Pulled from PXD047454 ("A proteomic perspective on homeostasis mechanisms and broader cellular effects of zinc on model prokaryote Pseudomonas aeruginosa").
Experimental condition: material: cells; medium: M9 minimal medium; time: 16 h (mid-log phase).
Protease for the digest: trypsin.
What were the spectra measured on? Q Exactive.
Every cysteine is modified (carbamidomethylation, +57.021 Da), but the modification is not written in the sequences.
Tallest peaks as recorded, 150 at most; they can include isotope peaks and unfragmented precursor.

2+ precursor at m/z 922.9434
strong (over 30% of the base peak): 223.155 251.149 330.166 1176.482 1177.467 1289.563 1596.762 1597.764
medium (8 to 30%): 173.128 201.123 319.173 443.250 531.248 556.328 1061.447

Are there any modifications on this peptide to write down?
None to report.

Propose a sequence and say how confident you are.
SLELLIDGSEEQPDGSR (confidence 99%)

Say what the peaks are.
y3 = 319.17 | y5 = 531.25 | y10 = 1061.45 | y11 = 1176.48 | y12 = 1289.56 | b2 = 201.12 | b3 = 330.17 | b4 = 443.25 | b5 = 556.33 | a2 = 173.13

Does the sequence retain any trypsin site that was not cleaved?
No.

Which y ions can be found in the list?
y3, y5, y10, y11 and y12.

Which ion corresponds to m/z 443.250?
Peak m/z 443.250 -> b4: the first 4 residues (SLEL), charge 1+.